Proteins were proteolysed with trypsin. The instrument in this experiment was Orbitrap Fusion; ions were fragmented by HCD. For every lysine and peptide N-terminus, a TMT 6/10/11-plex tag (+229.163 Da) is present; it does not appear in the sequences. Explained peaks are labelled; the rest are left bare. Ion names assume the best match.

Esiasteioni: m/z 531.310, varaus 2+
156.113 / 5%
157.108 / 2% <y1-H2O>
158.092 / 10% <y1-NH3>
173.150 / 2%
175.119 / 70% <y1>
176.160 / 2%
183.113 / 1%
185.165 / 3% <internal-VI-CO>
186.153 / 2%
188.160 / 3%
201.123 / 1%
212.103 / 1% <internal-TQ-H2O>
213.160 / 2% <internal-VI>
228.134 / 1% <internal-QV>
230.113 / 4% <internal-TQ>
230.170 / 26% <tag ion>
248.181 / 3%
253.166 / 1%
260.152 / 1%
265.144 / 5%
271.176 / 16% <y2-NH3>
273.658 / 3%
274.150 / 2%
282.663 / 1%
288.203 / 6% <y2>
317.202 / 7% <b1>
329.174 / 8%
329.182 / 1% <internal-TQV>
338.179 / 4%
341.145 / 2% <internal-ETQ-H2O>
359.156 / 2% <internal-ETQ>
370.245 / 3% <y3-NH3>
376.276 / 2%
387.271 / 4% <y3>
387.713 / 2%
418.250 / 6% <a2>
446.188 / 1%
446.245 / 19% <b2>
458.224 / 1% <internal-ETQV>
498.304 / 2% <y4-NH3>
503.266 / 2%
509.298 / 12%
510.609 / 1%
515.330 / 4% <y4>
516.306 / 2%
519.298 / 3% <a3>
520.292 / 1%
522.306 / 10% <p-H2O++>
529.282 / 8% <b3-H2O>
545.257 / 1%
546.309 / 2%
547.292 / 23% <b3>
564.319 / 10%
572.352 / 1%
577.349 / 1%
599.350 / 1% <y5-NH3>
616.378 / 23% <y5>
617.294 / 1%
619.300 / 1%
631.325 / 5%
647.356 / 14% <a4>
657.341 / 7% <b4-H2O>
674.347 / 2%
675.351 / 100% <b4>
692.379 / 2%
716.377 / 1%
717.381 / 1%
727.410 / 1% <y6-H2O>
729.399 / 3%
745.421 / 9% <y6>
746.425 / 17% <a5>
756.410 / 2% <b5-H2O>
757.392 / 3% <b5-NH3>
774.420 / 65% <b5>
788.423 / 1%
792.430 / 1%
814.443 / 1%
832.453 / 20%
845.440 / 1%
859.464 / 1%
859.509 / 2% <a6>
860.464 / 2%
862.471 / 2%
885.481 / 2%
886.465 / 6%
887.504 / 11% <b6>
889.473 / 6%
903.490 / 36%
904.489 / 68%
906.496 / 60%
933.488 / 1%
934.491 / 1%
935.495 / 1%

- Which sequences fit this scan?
  SETQVIR (confidence 0.99)

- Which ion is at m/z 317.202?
  The peak at m/z 317.202 comes from b1, that is, the first residue (S), charge 1+.

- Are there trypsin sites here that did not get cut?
  Missed sites: 0.

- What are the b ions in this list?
  b1, b2, b3, b4, b5 and b6.

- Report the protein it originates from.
  LD07988p (Dmel\CG8578, Q9VXN3), residues 329 to 335.